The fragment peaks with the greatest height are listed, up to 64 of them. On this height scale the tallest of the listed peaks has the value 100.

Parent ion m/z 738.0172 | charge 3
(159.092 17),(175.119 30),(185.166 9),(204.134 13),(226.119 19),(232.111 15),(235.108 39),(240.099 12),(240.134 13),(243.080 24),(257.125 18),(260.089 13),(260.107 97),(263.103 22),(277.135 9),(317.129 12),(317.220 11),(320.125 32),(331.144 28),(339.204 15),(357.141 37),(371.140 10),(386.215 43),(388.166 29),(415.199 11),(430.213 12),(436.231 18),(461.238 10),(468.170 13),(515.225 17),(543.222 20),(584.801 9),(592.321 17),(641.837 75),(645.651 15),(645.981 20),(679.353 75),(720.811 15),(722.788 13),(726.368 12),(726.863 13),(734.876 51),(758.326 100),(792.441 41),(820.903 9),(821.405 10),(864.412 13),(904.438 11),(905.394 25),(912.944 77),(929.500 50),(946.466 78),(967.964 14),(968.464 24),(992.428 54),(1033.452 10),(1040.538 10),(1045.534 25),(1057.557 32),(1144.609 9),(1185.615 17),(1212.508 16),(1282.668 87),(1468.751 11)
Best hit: MQQPSGDWPQQHISGVFNR
Confidence: very strong
Runners-up: none in contention
Modified residues: none; Chemical formula: C96H142N30O29S; Monoisotopic mass: 2211.0280 Da; Precursor error: +0.8 ppm; Cleavages seen: 14 of 18; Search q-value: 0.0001; Source protein: Terpene cyclase/mutase family member (CHLRE_01g011100v5, A0A2K3E5J2); Location: 720-738; Organism: Chlamydomonas reinhardtii; Observed mass: 2211.030 Da; Stretches of unproven order: M1-Q2, G6-D7, G15-V16, F17-N18
Fragment annotation:
159.092,imm W
175.119,y1+
226.119,QP internal
232.111,a2+
243.080,b2-NH3+
257.125,QQ internal
260.089,SGD internal
260.107,b2+
357.141,PSGD internal
371.140,b3-NH3+
388.166,b3+
436.231,y3+
543.222,PSGDW internal
584.801,y10-NH3++
592.321,y5+
641.837,y11++
679.353,y6+
726.368,y12-NH3++
726.863,y12-NH3++ isotope
734.876,y12++
792.441,y7+
820.903,y14++
821.405,y14++ isotope
864.412,y15++
904.438,y16-NH3++
912.944,y16++
929.500,y8+
967.964,y17-H2O++
968.464,y17-NH3++
1040.538,y9-NH3+
1057.557,y9+
1185.615,y10+
1282.668,y11+
1468.751,y12+

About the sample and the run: Species sampled: Chlamydomonas reinhardtii. The peptides result from digestion with trypsin. Note that the instrument was Orbitrap Exploris 480.